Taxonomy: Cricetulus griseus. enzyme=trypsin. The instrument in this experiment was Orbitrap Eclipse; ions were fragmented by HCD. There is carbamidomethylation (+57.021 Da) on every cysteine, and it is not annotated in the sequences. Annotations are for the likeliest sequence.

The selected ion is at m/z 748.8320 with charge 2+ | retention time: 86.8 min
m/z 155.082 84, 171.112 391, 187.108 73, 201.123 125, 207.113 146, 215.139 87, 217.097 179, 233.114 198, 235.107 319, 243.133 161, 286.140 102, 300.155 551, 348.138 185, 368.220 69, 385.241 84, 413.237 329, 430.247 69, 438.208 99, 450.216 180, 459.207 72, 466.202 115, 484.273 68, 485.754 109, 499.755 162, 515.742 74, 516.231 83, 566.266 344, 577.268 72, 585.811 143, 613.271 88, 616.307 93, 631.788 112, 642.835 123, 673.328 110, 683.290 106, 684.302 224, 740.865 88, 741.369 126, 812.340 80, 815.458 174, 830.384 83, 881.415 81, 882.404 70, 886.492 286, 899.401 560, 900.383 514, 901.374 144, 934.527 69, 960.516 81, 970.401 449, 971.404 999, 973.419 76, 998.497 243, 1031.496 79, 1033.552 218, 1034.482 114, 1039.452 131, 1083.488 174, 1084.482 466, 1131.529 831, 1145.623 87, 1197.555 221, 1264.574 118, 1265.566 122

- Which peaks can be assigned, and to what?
  207.113 (a2) | 217.097 (b2-H2O) | 233.114 (y2) | 235.107 (b2) | 348.138 (b3-H2O) | 430.247 (int(PGFK)) | 459.207 (y4) | 516.231 (y5) | 566.266 (y11²⁺) | 616.307 (int(PGFKGE)) | 631.788 (y12²⁺) | 673.328 (b13-H2O²⁺) | 830.384 (y8) | 1034.482 (y10) | 1131.529 (y11) | 1264.574 (b12)

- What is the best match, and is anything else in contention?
  * FSMPGFKGEGPEVD | 90%

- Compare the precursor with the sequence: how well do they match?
  The error is -10.6 ppm, given a calculated m/z of 748.8399.